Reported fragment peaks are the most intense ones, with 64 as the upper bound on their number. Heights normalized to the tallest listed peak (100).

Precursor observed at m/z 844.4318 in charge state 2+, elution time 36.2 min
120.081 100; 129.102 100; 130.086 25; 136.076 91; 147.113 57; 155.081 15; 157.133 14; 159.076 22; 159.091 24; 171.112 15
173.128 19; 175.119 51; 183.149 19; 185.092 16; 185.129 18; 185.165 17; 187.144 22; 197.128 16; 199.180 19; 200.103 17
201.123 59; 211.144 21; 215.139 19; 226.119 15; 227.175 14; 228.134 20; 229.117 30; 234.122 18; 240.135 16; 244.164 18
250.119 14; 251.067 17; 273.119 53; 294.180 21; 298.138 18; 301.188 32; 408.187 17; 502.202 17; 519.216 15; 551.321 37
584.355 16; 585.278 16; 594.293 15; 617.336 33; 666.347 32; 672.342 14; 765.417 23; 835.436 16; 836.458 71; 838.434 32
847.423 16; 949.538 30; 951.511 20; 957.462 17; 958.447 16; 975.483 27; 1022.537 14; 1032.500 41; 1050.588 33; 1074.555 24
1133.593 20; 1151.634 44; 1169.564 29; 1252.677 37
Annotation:
y1	147.113
y2	294.180
y5	551.321
y6	666.347
y7	765.417
y8	836.458
y9	949.538
y10	1050.588
y11	1151.634
y12	1252.677
b2	159.076
b3	273.119
y1-H2O	129.102
y1-NH3	130.086
b5-H2O	519.216
precursor-H2O++	835.436
Imm-F	120.081
Imm-Y	136.076
Putative peptide: TGNYTTTIAVDGSLFK
Conf.: very high, 99%
Modified residues: none; Theoretical neutral mass: 1686.8465 Da; Error: +1.5 ppm; Intensity explained: 45%; Neutral mass: 1686.849 Da

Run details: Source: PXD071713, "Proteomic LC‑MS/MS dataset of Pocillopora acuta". Sample organism: Pocillopora acuta. Sample details: material: whole larvae (pool of 10); time: stage 4 settler. Enzyme used for proteolysis: trypsin. Fragmentation by HCD; spectra measured on Q Exactive HF.